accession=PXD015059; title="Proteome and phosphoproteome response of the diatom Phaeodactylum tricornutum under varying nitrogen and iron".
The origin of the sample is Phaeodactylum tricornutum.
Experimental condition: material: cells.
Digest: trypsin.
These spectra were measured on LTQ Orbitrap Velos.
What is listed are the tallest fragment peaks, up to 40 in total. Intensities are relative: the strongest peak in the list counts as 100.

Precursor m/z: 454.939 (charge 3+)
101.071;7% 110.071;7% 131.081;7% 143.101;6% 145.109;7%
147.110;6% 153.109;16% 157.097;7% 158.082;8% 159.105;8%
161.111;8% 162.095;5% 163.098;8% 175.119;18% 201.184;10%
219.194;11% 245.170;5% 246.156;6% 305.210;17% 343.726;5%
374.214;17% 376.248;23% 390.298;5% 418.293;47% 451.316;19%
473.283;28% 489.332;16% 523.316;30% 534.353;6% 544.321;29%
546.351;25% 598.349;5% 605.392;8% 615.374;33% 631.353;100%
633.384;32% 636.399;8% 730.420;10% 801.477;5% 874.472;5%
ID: [iTRAQ8plex]-LAGSVSAVQAR, probability 99%
Explained intensity: 66%
Protein match: Uncharacterized protein (PTTT1_LOCUS17553, A0A8J9TJQ0)
Location: 41-51
Precursor neutral mass: 1361.795 Da
Order not fixed by the main ion series: none
What each peak is:
immonium Q 101.07
y1 175.12
y2 246.16
whole tag 305.21
y3 374.21
a1 390.30
b1 418.29
y4 473.28
b2 489.33
y5 544.32
b3 546.35
a4 605.39
b4-H2O 615.37
y6 631.35
b4 633.38
y7 730.42
b6-H2O 801.48
y9 874.47